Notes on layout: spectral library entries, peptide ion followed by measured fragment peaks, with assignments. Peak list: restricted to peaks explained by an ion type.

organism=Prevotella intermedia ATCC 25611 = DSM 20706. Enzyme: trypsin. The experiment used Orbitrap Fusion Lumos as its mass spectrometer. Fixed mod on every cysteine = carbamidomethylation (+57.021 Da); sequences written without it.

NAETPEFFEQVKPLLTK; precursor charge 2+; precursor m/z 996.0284
129.102 17 y(1)-H2O
147.113 14 y(1)
158.092 42 a(2)
169.061 15 b(2)-NH3
186.087 91 b(2)
199.108 17 internal TP
211.144 15 internal PL
213.087 21 internal ET-H2O
227.103 34 internal PE
231.097 17 internal ET
248.160 30 y(2)
302.135 13 internal AET
315.130 81 b(3)
361.245 24 y(3)
374.171 42 internal PEF
398.168 14 b(4)-H2O
416.178 34 b(4)
521.239 16 internal PEFF
553.372 16 y(5)-H2O
571.382 100 y(5)
650.283 24 internal PEFFE
675.396 14 y(11)++
699.477 49 y(6)
778.342 36 internal PEFFEQ
788.443 40 y(13)++
798.545 20 y(7)
926.604 21 y(8)
1055.646 27 y(9)
1202.714 36 y(10)
1349.783 24 y(11)
1575.875 82 y(13)
Assignment confidence: secure

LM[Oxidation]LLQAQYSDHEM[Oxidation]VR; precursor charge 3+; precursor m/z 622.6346
110.071 18 immonium H
136.076 32 immonium Y
175.119 22 y(1)
197.129 33 b(2)-CH4SO
242.150 23 internal LQ
261.127 100 b(2)
355.235 20 internal LLQ
374.212 60 b(3)
526.730 20 y(8)++
601.303 27 p-CH4SO+++
626.277 45 y(10)++
681.301 32 y(11)-H2O++
681.795 57 y(11)-NH3++
687.326 29 y(5)
690.307 37 y(11)++
714.849 23 y(12)-CH4SO++
746.848 37 y(12)++
802.358 17 y(6)
803.390 45 y(13)++
825.386 31 y(7)-CH4SO
889.386 42 y(7)
988.451 29 y(8)-CH4SO
1052.451 48 y(8)
1180.505 20 y(9)
1187.551 26 y(10)-CH4SO
1251.547 36 y(10)
Assignment confidence: secure

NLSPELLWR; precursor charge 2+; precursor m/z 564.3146
86.096 7 immonium L/I
157.097 2 internal SP-CO
175.119 6 y(1)
185.092 2 internal SP
199.108 2 internal PE-CO
200.140 63 a(2)
211.108 13 b(2)-NH3
227.103 4 internal PE
228.135 51 b(2)
296.125 2 internal SPE-H2O
297.156 3 b(3)-H2O
298.140 5 b(3)-NH3
314.135 2 internal SPE
315.167 12 b(3)
340.188 4 internal PEL
344.172 2 y(2)-NH3
361.199 6 y(2)
407.235 21 y(6)++
427.220 2 internal LSPE
441.746 3 y(7)-H2O++
450.751 4 y(7)++
474.283 8 y(3)
587.367 17 y(4)
698.398 2 y(5)-H2O
716.410 11 y(5)
796.440 2 y(6)-NH3
813.463 100 y(6)
882.483 2 y(7)-H2O
883.474 2 y(7)-NH3
900.495 85 y(7)
Assignment confidence: secure

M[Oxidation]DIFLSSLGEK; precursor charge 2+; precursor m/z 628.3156
120.081 12 immonium F
129.102 14 y(1)-H2O
130.086 9 y(1)-NH3
147.113 20 y(1)
199.071 14 b(2)-CH4SO
258.145 11 y(2)-H2O
263.070 81 b(2)
312.156 19 b(3)-CH4SO
333.177 29 y(3)
348.160 13 a(3)
376.154 71 b(3)
446.261 17 y(4)
533.294 16 y(5)
620.325 53 y(6)
733.410 55 y(7)
880.478 100 y(8)
Assignment confidence: secure